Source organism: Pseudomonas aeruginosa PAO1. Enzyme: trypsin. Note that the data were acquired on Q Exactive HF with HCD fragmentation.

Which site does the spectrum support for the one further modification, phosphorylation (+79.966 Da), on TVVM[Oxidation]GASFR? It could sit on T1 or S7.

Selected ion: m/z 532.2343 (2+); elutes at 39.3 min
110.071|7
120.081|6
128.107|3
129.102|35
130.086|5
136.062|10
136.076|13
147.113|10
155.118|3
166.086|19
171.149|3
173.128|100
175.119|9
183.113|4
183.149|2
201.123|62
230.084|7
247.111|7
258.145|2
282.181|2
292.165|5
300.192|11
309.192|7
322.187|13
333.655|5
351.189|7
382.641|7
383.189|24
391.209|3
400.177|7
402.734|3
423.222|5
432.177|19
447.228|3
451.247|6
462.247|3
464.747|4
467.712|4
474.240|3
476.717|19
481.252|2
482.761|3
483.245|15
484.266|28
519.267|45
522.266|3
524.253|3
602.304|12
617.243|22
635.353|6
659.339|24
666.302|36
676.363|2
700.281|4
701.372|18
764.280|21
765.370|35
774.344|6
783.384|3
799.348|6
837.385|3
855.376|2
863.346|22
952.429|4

A modification at S7 accounts for b2 at 201.123, y5 at 617.243 and y7 at 863.346, whereas one at T1 does not. It sits on S7: TVVM[Oxidation]GAS[Phospho]FR.

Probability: 99%
Marked peaks:
120.081 → immonium F
173.128 → a2
175.119 → y1
183.113 → b2-H2O
201.123 → b2
247.111 → internal VM[Oxidation]
282.181 → b3-H2O
300.192 → b3
322.187 → y2
333.655 → y6-H3PO4++
382.641 → y6++
383.189 → y7-H3PO4++
391.209 → y3-H3PO4
400.177 → y7-CH4SO++
432.177 → y7++
447.228 → b4
462.247 → y4-H3PO4
483.245 → p-H3PO4++
519.267 → y5-H3PO4
617.243 → y5
666.302 → y6-H3PO4
700.281 → y6-CH4SO
764.280 → y6
765.370 → y7-H3PO4
799.348 → y7-CH4SO
863.346 → y7